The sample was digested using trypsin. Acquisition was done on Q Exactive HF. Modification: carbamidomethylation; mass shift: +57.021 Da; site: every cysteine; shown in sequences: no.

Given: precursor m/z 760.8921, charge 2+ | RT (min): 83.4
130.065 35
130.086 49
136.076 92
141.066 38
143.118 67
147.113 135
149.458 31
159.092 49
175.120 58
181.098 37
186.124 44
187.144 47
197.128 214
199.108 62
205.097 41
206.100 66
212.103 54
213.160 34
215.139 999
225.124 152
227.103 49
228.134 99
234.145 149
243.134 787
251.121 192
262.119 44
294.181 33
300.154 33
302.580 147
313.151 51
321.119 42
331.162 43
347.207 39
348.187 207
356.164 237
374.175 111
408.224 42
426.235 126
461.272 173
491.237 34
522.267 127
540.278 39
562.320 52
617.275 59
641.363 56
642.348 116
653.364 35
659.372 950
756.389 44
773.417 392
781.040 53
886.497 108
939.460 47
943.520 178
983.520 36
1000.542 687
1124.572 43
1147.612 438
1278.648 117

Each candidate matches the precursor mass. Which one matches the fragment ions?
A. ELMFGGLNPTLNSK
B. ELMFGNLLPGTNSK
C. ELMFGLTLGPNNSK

Answer: A

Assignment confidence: 99%
Labelled peaks: 215.139 a(2); 659.372 y(6); 243.134 b(2); 1000.542 y(10); 1147.612 y(11); 773.417 y(7); 356.164 b(3)-H2O; 348.187 y(3); 943.520 y(9); 461.272 y(4); 225.124 b(2)-H2O; 234.145 y(2); 147.113 y(1); 426.235 internal-LNPT; 1278.648 y(12); 642.348 y(6)-NH3; 374.175 b(3); 886.497 y(8); 228.134 internal-LN; 199.108 internal-PT; 617.275 b(6)-H2O; 641.363 y(6)-H2O; 212.103 internal-NP; 562.320 y(5); 313.151 internal-NPT; 130.086 y(1)-NH3; 756.389 y(7)-NH3; 262.119 internal-FGG; 331.162 y(3)-NH3; 205.097 internal-FG; 181.098 internal-PT-H2O; 983.520 y(10)-NH3